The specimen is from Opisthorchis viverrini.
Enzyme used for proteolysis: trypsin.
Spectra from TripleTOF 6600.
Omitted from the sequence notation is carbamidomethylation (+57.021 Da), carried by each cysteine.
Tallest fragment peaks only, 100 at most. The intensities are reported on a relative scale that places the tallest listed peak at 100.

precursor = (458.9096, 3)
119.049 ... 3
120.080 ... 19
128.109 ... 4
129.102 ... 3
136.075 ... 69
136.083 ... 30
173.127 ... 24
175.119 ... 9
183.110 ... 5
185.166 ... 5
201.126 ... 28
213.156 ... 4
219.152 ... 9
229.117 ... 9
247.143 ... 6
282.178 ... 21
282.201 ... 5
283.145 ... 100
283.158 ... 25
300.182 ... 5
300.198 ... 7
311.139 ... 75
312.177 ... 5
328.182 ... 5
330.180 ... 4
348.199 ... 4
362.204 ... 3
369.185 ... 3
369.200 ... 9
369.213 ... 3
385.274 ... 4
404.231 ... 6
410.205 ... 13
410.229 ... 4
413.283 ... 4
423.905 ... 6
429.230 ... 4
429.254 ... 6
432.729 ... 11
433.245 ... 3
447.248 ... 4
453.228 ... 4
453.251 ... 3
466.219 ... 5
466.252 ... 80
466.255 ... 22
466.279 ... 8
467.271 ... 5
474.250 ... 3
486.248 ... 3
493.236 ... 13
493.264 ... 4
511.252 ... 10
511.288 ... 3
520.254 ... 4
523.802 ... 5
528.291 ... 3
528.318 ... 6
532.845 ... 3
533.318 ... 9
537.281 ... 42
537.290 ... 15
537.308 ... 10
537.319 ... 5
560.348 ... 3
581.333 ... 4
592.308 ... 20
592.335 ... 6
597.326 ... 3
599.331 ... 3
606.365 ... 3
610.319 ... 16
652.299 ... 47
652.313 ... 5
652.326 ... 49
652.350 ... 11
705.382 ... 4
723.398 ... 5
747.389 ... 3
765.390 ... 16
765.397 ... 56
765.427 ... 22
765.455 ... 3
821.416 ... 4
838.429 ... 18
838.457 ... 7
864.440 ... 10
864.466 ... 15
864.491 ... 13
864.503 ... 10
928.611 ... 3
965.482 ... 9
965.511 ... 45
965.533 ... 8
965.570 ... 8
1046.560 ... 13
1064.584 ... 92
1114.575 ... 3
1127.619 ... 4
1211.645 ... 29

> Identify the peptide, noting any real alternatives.
YFVTVIDAPGHR [high]

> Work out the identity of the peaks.
* 120.080 = immonium F
* 136.075 = immonium Y
* 175.119 = y1
* 229.117 = internal ID
* 247.143 = internal FV
* 283.145 = a2
* 311.139 = b2
* 312.177 = y2
* 369.200 = y3
* 410.205 = b3
* 429.230 = internal TVID
* 453.228 = precursor-NH3(3+)
* 466.252 = y4
* 474.250 = y9-H2O(2+)
* 493.236 = b4-H2O
* 511.252 = b4
* 520.254 = y5-NH3
* 537.290 = y5
* 592.308 = b5-H2O
* 597.326 = y11-H2O(2+)
* 610.319 = b5
* 652.313 = y6
* 723.398 = b6
* 747.389 = y7-H2O
* 765.397 = y7
* 838.429 = b7
* 864.466 = y8
* 965.511 = y9
* 1046.560 = y10-H2O
* 1064.584 = y10
* 1211.645 = y11

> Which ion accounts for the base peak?
The annotation at m/z 283.145 is a2, which stands for the first 2 residues (YF), charge 1+, minus CO.